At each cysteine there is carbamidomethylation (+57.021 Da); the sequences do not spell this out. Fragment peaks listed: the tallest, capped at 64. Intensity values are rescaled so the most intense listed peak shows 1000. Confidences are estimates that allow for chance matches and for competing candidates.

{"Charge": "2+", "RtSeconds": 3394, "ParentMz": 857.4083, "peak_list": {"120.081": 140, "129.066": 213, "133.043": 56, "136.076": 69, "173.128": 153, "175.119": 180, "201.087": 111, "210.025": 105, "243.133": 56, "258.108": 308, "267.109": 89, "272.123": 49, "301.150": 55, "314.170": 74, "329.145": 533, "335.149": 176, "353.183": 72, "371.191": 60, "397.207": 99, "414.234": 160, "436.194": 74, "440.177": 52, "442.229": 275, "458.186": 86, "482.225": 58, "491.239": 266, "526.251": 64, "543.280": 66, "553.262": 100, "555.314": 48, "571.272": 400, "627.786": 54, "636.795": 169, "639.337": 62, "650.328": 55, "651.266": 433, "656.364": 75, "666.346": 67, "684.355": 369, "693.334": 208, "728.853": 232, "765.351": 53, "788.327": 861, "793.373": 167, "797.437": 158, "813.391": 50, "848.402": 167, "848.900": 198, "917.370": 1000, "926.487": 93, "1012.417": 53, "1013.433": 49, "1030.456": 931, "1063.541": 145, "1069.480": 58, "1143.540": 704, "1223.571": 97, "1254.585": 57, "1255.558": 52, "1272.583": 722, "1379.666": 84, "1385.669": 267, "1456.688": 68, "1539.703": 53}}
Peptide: GAEALELLEHCGVCR, probability 99%
Chemical formula: C70H116N22O24S2 | Calculated monoisotopic mass: 1712.7974 Da | Error: +2.7 ppm | Intensity explained: 87% | From protein: Transcription intermediary factor 1-beta (TRIM28, Q13263) | Protein positions: 55-69 | Protein's organism: Homo sapiens | Observed mass: 1712.802 Da
Peak assignments:
m/z 129.066: b2
m/z 133.043: Imm-C(cam)
m/z 175.119: y1
m/z 201.087: int AE
m/z 243.133: int LE
m/z 258.108: b3
m/z 267.109: int EH
m/z 272.123: int AEA
m/z 301.150: a4
m/z 314.170: int EAL
m/z 329.145: b4
m/z 335.149: y2
m/z 414.234: a5
m/z 442.229: b5
m/z 491.239: y4
m/z 543.280: a6
m/z 553.262: b6-H2O
m/z 571.272: b6
m/z 627.786: y10-H2O^2+
m/z 636.795: y10^2+
m/z 651.266: y5
m/z 656.364: a7
m/z 666.346: b7-H2O
m/z 684.355: b7
m/z 693.334: y11^2+
m/z 728.853: y12^2+
m/z 788.327: y6
m/z 793.373: y13^2+
m/z 797.437: b8
m/z 848.402: parent-H2O^2+
m/z 848.900: parent-NH3^2+
m/z 917.370: y7
m/z 926.487: b9
m/z 1013.433: y8-NH3
m/z 1030.456: y8
m/z 1063.541: b10
m/z 1143.540: y9
m/z 1223.571: b11
m/z 1255.558: y10-NH3
m/z 1272.583: y10
m/z 1379.666: b13
m/z 1385.669: y11
m/z 1539.703: b14

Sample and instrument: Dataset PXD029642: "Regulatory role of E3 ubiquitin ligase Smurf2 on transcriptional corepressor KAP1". Species: Homo sapiens. The sample: strain: HEK293T; material: cells; genotype: FLAG-KAP1 overexpression. The peptides come from proteins digested with trypsin. How were the spectra acquired? On Q Exactive, using HCD.